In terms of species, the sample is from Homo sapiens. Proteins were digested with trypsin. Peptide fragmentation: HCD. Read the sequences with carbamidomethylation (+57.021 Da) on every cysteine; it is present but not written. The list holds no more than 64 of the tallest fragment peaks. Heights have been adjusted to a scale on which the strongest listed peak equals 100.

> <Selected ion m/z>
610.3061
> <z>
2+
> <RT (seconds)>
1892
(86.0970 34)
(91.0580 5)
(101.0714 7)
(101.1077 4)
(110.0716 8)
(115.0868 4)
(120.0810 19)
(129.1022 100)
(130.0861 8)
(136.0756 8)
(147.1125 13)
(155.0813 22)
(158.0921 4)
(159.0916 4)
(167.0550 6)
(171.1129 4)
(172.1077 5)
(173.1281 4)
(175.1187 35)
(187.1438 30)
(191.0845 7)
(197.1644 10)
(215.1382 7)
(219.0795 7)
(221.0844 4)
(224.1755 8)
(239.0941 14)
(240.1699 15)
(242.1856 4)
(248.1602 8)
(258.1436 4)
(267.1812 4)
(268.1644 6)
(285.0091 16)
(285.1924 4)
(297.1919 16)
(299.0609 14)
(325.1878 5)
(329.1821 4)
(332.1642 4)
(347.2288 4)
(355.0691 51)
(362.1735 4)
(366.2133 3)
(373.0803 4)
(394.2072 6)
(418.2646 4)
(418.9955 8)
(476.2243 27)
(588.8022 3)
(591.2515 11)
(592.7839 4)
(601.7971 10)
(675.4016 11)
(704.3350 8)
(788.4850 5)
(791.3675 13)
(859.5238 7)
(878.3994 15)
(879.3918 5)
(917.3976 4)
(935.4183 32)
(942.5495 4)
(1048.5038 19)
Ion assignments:
y(1) 175.1187
y(3) 476.2243
y(4) 591.2515
y(5) 704.3350
y(6) 791.3675
y(7) 878.3994
y(8) 935.4183
y(9) 1048.5038
b(1) 172.1077
b(2) 285.1924
y(1)-NH3 158.0921
b(2)-H2O 267.1812
b(2)-NH3 268.1644
b(3)-NH3 325.1878
precursor-NH3^2 601.7971
LGS internal 258.1436
Imm-L/I 86.0970
Imm-K 101.1077
Imm-W 159.0916
Peptide matches:
- (+43.01)-KLGSSLDWDR, probability 99%
Elemental formula: C52H82N16O18 | Mass error: -1.4 ppm | Matched intensity: 33% | Cleavages seen: 8 of 9 | Source protein: Valine--tRNA ligase (VARS1, P26640) | Species: Homo sapiens | Precursor neutral mass: 1218.598 Da | Residues the ladder does not order: W8-D9